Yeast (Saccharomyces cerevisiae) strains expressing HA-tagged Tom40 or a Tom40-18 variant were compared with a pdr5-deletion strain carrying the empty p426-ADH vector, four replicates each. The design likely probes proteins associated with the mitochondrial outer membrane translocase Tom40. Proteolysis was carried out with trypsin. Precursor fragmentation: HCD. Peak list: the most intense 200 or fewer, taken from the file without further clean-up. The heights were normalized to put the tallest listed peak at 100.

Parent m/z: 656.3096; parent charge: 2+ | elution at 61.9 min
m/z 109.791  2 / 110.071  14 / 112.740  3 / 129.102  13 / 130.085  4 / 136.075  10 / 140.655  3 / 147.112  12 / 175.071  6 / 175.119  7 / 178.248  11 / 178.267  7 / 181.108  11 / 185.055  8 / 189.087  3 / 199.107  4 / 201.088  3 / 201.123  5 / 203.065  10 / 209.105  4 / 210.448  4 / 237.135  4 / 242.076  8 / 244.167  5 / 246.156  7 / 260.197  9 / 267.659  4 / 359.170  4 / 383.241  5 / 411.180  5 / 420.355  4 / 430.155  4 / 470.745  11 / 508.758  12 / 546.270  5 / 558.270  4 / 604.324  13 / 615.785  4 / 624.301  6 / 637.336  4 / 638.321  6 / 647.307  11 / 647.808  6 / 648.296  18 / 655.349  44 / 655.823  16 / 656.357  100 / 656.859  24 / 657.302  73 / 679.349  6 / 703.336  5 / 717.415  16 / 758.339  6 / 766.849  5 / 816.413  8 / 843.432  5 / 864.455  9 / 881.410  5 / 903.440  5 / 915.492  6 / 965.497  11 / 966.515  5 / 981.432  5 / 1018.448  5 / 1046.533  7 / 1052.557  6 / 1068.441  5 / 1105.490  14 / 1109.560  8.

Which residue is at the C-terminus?
Lysine, i.e. K.

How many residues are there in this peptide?
Its length is 12 residues.

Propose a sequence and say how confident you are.
1. DSGSTM(ox)INTELK (0.99)

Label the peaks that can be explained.
129.102  y1-H2O
130.085  y1-NH3
147.112  y1
175.071  a2
185.055  b2-H2O
203.065  b2
242.076  b3-H2O
260.197  y2
430.155  b5-H2O
546.270  y10-H2O++
604.324  y5
647.307  parent-H2O++
647.808  parent-H2O++ isotope
717.415  y6
864.455  y7
965.497  y8
1109.560  y10

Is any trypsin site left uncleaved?
None.

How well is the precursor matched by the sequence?
Calculated m/z 656.3085 implies an error of +1.7 ppm.